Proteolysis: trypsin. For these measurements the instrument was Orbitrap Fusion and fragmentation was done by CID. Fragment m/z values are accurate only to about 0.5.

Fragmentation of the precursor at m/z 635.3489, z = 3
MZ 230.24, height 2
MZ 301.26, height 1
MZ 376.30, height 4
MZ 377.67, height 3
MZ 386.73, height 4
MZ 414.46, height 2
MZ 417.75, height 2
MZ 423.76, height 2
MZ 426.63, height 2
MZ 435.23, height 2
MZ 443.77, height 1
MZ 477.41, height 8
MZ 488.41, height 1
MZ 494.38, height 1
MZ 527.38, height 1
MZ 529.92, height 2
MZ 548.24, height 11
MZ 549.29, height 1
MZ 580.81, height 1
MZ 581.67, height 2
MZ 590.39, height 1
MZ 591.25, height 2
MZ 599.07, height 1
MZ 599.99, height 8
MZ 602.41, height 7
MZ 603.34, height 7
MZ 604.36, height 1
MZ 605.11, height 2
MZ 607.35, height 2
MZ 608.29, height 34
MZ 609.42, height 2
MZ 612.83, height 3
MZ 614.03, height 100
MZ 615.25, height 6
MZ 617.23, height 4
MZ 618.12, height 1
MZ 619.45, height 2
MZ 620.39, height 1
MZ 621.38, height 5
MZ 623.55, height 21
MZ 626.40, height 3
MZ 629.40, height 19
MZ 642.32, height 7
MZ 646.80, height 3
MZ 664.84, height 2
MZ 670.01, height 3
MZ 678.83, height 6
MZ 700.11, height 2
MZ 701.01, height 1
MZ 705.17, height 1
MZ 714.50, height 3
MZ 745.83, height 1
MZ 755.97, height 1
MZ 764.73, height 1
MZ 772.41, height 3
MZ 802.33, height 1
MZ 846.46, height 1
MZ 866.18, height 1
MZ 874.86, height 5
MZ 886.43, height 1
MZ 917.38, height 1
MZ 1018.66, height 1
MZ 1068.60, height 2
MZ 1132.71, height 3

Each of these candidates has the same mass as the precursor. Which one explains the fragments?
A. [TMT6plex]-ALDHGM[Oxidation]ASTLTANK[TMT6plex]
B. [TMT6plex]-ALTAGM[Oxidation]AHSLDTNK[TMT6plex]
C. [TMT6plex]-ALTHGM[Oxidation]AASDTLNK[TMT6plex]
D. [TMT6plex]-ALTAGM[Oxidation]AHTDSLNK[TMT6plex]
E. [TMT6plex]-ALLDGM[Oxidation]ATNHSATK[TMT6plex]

[TMT6plex]-ALLDGM[Oxidation]ATNHSATK[TMT6plex], candidate E. The matched b and y ions number 10 for A, 8 for B, 8 for C, 8 for D and 23 for E.

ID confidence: 0.99
Fragment annotation: 376.30 [y1+], 477.41 [y2+], 548.24 [y3+], 772.41 [y5+], 386.73 [y5++], 642.32 [b4+], 1132.71 [b9+], 678.83 [b11++], 714.50 [b12++], 617.23 [y4-H2O+], 626.40 [b10-H2O++], 670.01 [b11-H2O++], 629.40 [precursor-H2O+++], 549.29 [y3+ iso1], 618.12 [y4-H2O+ iso1]